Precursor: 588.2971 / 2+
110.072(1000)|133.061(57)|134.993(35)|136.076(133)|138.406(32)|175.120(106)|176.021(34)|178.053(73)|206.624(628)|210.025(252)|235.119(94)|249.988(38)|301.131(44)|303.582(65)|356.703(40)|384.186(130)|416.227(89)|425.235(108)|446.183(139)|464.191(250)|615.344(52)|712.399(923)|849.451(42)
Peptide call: YYHPTLPER - 0.99
PTMs: none
Precursor error: +2.2 ppm
Bonds covered: 4 of 8
From protein: Dipeptide-binding protein (PF1408, Q8U121)
Neutral mass: 1174.580 Da
Order taken from the database: T5-E8
Matched peaks: immonium H at 110.07, immonium Y at 136.08, y1 at 175.12, HP internal at 235.12, YH internal at 301.13, y6^2 at 356.70, y3-NH3 at 384.19, y7-H2O^2 at 416.23, y7^2 at 425.24, b3-H2O at 446.18, b3 at 464.19, y5 at 615.34, y6 at 712.40, y7 at 849.45

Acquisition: Derived from Pyrococcus furiosus. The protease used was trypsin. The mass spectrometer was Q Exactive HF.